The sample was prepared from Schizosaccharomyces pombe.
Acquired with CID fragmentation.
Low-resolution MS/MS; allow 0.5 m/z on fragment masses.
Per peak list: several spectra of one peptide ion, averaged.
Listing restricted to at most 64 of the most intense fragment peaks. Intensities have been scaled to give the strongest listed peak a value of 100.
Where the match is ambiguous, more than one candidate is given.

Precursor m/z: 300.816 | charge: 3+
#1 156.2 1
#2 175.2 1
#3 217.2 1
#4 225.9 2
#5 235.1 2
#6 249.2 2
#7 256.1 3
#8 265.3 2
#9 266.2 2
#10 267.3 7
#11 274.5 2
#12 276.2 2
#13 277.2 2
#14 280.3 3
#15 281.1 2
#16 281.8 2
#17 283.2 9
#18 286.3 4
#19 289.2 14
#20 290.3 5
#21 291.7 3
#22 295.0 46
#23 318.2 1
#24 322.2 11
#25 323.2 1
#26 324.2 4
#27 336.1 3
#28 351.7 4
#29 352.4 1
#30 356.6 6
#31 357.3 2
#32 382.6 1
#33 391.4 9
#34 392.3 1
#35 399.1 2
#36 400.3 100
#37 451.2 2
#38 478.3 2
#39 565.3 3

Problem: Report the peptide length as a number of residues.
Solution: It contains 7 residues.

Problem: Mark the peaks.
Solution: y2 322.2, y4 565.3, y4^2+ 283.2, y5^2+ 351.7, y6^2+ 400.3, b3 336.1, y6-18^2+ 391.4, precursor-18^3+ 295.0

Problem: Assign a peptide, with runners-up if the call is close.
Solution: TPHNEFR (confidence 99%)

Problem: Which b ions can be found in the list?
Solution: b3.

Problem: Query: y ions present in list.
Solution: y2, y4, y5 and y6.

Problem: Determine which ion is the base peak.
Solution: m/z: 400.3 | Ion: y6^2+ | Description: the last 6 residues (PHNEFR), charge 2+